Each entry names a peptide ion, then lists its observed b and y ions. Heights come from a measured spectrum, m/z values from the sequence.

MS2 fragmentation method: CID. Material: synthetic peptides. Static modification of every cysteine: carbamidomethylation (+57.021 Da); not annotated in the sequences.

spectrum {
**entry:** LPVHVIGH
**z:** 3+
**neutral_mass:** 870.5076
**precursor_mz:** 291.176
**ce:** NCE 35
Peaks
{156.077, 0.020} <y1>
{211.144, 0.010} <b2>
{213.098, 0.070} <y2>
{273.674, 0.010} <b5(2+)>
{281.658, 0.040} <y5(2+)>
{326.182, 0.020} <y3>
{330.216, 0.020} <b6(2+)>
{331.193, 0.120} <y6(2+)>
{379.719, 1.000} <y7(2+)>
{425.251, 0.040} <y4>
{447.271, 0.020} <b4>
}

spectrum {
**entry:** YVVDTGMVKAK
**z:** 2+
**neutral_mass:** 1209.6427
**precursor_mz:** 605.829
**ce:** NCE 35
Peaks
{263.139, 0.370} <b2>
{317.191, 0.030} <y6(2+)>
{346.245, 0.070} <y3>
{362.207, 0.080} <b3>
{367.715, 0.080} <y7(2+)>
{425.229, 0.040} <y8(2+)>
{445.313, 0.050} <y4>
{474.763, 0.760} <y9(2+)>
{477.234, 0.140} <b4>
{497.257, 0.020} <b9(2+)>
{524.297, 0.190} <y10(2+)>
{532.776, 0.030} <b10(2+)>
{576.354, 0.090} <y5>
{578.282, 0.130} <b5>
{633.375, 0.190} <y6>
{635.304, 0.020} <b6>
{734.423, 0.420} <y7>
{766.344, 0.040} <b7>
{849.450, 0.500} <y8>
{865.412, 0.050} <b8>
{948.518, 1.000} <y9>
{1047.587, 0.020} <y10>
{1064.544, 0.070} <b10>
}

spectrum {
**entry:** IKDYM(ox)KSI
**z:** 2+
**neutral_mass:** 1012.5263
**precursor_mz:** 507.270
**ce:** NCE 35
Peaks
{219.134, 0.130} <y2>
{242.186, 0.180} <b2>
{329.167, 0.010} <y5(2+)>
{347.229, 0.070} <y3>
{357.213, 0.120} <b3>
{386.681, 0.020} <y6(2+)>
{398.207, 0.070} <b6(2+)>
{441.723, 0.410} <b7(2+)>
{450.728, 1.000} <y7(2+)>
{494.264, 0.040} <y4>
{520.277, 0.020} <b4>
{657.328, 0.150} <y5>
{667.312, 0.050} <b5>
{772.355, 0.770} <y6>
{795.407, 0.320} <b6>
{882.439, 0.030} <b7>
{900.450, 0.110} <y7>
}

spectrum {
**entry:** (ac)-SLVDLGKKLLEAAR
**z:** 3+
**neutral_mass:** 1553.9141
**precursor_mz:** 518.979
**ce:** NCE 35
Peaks
{175.119, 0.020} <y1>
{243.134, 0.130} <b2>
{246.156, 0.010} <y2>
{280.164, 0.010} <y5(2+)>
{317.193, 0.110} <y3>
{336.706, 0.030} <y6(2+)>
{342.202, 0.100} <b3>
{400.753, 0.050} <y7(2+)>
{446.236, 0.360} <y4>
{457.229, 0.080} <b4>
{464.801, 0.050} <y8(2+)>
{493.311, 0.340} <y9(2+)>
{498.808, 0.080} <b9(2+)>
{549.853, 0.330} <y10(2+)>
{555.350, 0.040} <b10(2+)>
{559.320, 0.340} <y5>
{570.313, 0.020} <b5>
{607.367, 0.950} <y11(2+)>
{619.871, 0.010} <b11(2+)>
{627.335, 0.030} <b6>
{655.390, 0.060} <b12(2+)>
{656.901, 1.000} <y12(2+)>
{672.404, 0.150} <y6>
{713.443, 0.180} <y13(2+)>
{755.430, 0.010} <b7>
{800.499, 0.070} <y7>
{883.525, 0.060} <b8>
{996.609, 0.010} <b9>
}

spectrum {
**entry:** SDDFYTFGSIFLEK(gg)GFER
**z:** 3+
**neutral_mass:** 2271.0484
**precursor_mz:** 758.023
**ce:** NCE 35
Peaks
{304.162, 0.010} <y2>
{318.093, 0.140} <b3>
{375.698, 0.010} <y5(2+)>
{440.220, 0.010} <y6(2+)>
{451.230, 0.020} <y3>
{465.162, 0.080} <b4>
{496.762, 0.030} <y7(2+)>
{508.251, 0.080} <y4>
{570.296, 0.050} <y8(2+)>
{626.838, 0.020} <y9(2+)>
{628.225, 0.150} <b5>
{670.354, 0.060} <y10(2+)>
{698.865, 0.190} <y11(2+)>
{729.273, 0.060} <b6>
{750.389, 0.020} <y5>
{772.399, 0.130} <y12(2+)>
{822.923, 1.000} <y13(2+)>
{876.341, 0.030} <b7>
{879.432, 0.040} <y6>
{904.454, 0.450} <y14(2+)>
{933.362, 0.010} <b8>
{977.989, 0.120} <y15(2+)>
{992.516, 0.030} <y7>
{1020.395, 0.010} <b9>
{1035.502, 0.240} <y16(2+)>
{1093.016, 0.020} <y17(2+)>
{1139.584, 0.040} <y8>
}

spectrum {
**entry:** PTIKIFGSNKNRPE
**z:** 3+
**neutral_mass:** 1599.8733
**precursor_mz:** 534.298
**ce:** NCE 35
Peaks
{199.108, 0.033} <b2>
{245.113, 0.033} <y2>
{401.214, 0.033} <y3>
{440.287, 0.100} <b4>
{451.228, 0.067} <y8(2+)>
{479.771, 0.067} <b9(2+)>
{515.257, 0.200} <y4>
{524.762, 0.100} <y9(2+)>
{581.304, 0.233} <y10(2+)>
{643.352, 0.067} <y5>
{645.352, 0.400} <y11(2+)>
{678.891, 0.167} <b12(2+)>
{700.439, 0.033} <b6>
{701.894, 0.633} <y12(2+)>
{727.417, 0.633} <b13(2+)>
{752.418, 0.333} <y13(2+)>
{757.395, 1.000} <y6>
{1048.517, 0.033} <y9>
}

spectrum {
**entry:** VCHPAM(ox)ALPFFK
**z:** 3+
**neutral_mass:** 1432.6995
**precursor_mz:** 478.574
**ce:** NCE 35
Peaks
{260.106, 0.020} <b2>
{269.655, 0.020} <y4(2+)>
{283.131, 0.080} <b5(2+)>
{294.181, 0.020} <y2>
{326.197, 0.020} <y5(2+)>
{356.649, 0.180} <b6(2+)>
{392.167, 0.310} <b7(2+)>
{397.165, 0.150} <b3>
{435.233, 0.500} <y7(2+)>
{441.250, 0.030} <y3>
{448.710, 0.350} <b8(2+)>
{519.278, 0.240} <y9(2+)>
{538.302, 1.000} <y4>
{565.255, 0.080} <b5>
{570.770, 0.020} <b10(2+)>
{587.807, 0.120} <y10(2+)>
{644.304, 0.020} <b11(2+)>
{651.386, 0.060} <y5>
{667.823, 0.330} <y11(2+)>
{712.291, 0.030} <b6>
{722.424, 0.180} <y6>
{783.328, 0.210} <b7>
{869.459, 0.070} <y7>
{896.412, 0.040} <b8>
}

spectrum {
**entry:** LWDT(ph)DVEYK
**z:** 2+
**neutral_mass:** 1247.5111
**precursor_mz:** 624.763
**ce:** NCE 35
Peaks
{269.647, 0.020} <y4(2+)>
{300.171, 0.460} <b2>
{310.176, 0.360} <y2>
{327.161, 0.070} <y5(2+)>
{415.198, 0.570} <b3>
{417.668, 0.020} <y6(2+)>
{439.219, 0.160} <y3>
{475.181, 0.040} <y7(2+)>
{538.287, 0.260} <y4>
{568.221, 0.600} <y8(2+)>
{596.212, 0.530} <b4>
{653.314, 0.170} <y5>
{711.239, 0.170} <b5>
{810.307, 0.090} <b6>
{834.328, 0.110} <y6>
{939.350, 0.160} <b7>
{949.355, 1.000} <y7>
{1102.413, 0.120} <b8>
{1135.434, 0.110} <y8>
}

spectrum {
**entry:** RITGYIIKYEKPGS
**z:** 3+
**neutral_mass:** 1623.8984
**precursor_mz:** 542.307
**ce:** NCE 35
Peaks
{194.613, 0.010} <y4(2+)>
{260.124, 0.140} <y3>
{270.192, 0.030} <b2>
{296.166, 0.010} <b5(2+)>
{340.666, 0.140} <y6(2+)>
{352.708, 0.030} <b6(2+)>
{371.240, 0.040} <b3>
{388.219, 0.140} <y4>
{404.714, 0.320} <y7(2+)>
{409.250, 0.030} <b7(2+)>
{428.262, 0.070} <b4>
{461.256, 0.190} <y8(2+)>
{473.298, 0.050} <b8(2+)>
{517.262, 0.300} <y5>
{554.829, 0.090} <b9(2+)>
{591.325, 0.270} <b5>
{619.351, 0.120} <b10(2+)>
{627.840, 0.030} <y11(2+)>
{678.364, 0.050} <y12(2+)>
{680.325, 1.000} <y6>
{683.398, 0.410} <b11(2+)>
{704.409, 0.820} <b6>
{734.906, 0.140} <y13(2+)>
{760.435, 0.020} <b13(2+)>
{808.420, 0.310} <y7>
{817.493, 0.840} <b7>
{921.504, 0.070} <y8>
{945.588, 0.080} <b8>
}